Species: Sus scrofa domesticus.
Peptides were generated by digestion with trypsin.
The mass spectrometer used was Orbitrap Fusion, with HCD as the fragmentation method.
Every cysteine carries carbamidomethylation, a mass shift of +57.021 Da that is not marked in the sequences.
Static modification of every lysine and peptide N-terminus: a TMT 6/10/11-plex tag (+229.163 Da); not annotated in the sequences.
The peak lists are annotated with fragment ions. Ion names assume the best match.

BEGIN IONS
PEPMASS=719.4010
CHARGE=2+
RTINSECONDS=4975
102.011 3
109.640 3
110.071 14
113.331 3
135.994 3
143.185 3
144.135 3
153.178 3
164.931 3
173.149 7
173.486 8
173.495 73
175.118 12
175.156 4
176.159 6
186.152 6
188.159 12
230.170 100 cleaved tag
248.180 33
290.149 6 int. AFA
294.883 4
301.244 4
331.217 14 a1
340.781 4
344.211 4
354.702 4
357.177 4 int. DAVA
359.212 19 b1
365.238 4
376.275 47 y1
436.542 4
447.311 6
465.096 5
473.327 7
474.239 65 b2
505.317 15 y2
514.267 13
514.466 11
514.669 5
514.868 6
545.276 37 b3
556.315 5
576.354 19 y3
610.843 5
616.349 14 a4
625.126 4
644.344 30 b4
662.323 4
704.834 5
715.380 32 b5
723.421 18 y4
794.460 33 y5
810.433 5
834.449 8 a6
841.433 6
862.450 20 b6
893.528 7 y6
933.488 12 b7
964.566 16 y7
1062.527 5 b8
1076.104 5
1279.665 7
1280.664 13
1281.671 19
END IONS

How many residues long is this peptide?
It contains 9 residues.

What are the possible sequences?
EDAVAFAEK
Estimated confidence: confident
Could also be: none in contention

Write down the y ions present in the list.
y1, y2, y3, y4, y5, y6 and y7.

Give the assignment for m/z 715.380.
That's b5 at m/z 715.380, in other words the first 5 residues (EDAVA), charge 1+.

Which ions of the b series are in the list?
b1, b2, b3, b4, b5, b6, b7 and b8.

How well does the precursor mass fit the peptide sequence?
Computed m/z 719.4031, giving -2.9 ppm error.